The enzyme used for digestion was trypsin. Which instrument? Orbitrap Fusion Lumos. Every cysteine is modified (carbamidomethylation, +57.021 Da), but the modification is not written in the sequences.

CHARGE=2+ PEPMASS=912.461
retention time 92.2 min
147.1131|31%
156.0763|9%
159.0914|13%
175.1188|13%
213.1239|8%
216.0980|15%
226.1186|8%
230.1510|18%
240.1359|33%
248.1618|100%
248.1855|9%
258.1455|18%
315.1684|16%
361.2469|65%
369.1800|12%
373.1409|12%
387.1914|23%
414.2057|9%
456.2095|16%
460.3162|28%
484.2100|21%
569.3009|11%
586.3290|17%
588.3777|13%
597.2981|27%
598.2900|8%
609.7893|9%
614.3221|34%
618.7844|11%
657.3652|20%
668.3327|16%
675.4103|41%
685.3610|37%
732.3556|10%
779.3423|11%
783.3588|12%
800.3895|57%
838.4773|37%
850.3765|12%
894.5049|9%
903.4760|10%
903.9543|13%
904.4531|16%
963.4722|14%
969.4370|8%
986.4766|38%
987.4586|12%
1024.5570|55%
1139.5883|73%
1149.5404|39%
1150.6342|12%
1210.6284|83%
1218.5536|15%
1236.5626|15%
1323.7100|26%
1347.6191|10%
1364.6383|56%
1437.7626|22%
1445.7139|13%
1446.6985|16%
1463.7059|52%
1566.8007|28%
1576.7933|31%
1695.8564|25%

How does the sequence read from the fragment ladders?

The precursor's neutral mass is 1822.907 Da, given m/z 912.461 and charge 2+.

Beginning at water plus a proton (19.018), read the y ions from the C-terminus:
y1 147.1131: +128.0953 = K
y2 248.1618: +101.0487 = T
y3 361.2469: +113.0851 = L/I
y4 460.3162: +99.0693 = V
y5 588.3777: +128.0615 = Q
y6 675.4103: +87.0326 = S
y7 838.4773: +163.0670 = Y
y8 1024.5570: +186.0797 = W
y9 1139.5883: +115.0313 = D
y10 1210.6284: +71.0401 = A
y11 1323.7100: +113.0816 = L/I
y12 1437.7626: +114.0526 = N
y13 1566.8007: +129.0381 = E
y14 1695.8564: +129.0557 = E
Step from the final y ion to the whole peptide (MH+): 128.06 = K

For the b series, read from the N-terminus and start from a proton (1.007):
b2 258.1455: +257.1382 = possibly E + K, or R + T
b3 387.1914: +129.0459 = E
b5 614.3221: +227.1307 = possibly A + R, or L/I + N, or Q + V
b6 685.3610: +71.0389 = A
b7 800.3895: +115.0285 = D
b8 986.4766: +186.0871 = W
b9 1149.5404: +163.0638 = Y
b10 1236.5626: +87.0222 = S
b11 1364.6383: +128.0757 = Q
b12 1463.7059: +99.0676 = V
b13 1576.7933: +113.0874 = L/I
Last b ion to whole peptide (MH+, less water): 229.11 = possibly Q + T

For the matched peptide, KEENLADWYSQVITK, the calculated mass is 1822.910 Da. The mass differences alone cannot distinguish L from I.

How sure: very high, 99%
Fragment ions: 147.1131 y1+, 248.1618 y2+, 361.2469 y3+, 460.3162 y4+, 588.3777 y5+, 675.4103 y6+, 838.4773 y7+, 1024.5570 y8+, 1139.5883 y9+, 1210.6284 y10+, 1323.7100 y11+, 1437.7626 y12+, 1566.8007 y13+, 1695.8564 y14+, 258.1455 b2+, 387.1914 b3+, 614.3221 b5+, 685.3610 b6+, 800.3895 b7+, 986.4766 b8+, 1149.5404 b9+, 1236.5626 b10+, 618.7844 b10++, 1364.6383 b11+, 1463.7059 b12+, 732.3556 b12++, 1576.7933 b13+, 240.1359 b2-H2O+, 369.1800 b3-H2O+, 484.2100 b4-NH3+, 597.2981 b5-NH3+, 668.3327 b6-NH3+, 783.3588 b7-NH3+, 969.4370 b8-NH3+, 1218.5536 b10-H2O+, 609.7893 b10-H2O++, 1347.6191 b11-NH3+, 1445.7139 b12-H2O+, 1446.6985 b12-NH3+, 230.1510 a2+, 586.3290 a5+, 657.3652 a6+, 903.4760 precursor-H2O++, 903.9543 precursor-NH3++, 315.1684 int. SQV, 373.1409 int. EEN, 414.2057 int. NLAD, 159.0914 immonium W, 904.4531 precursor-NH3++ isotope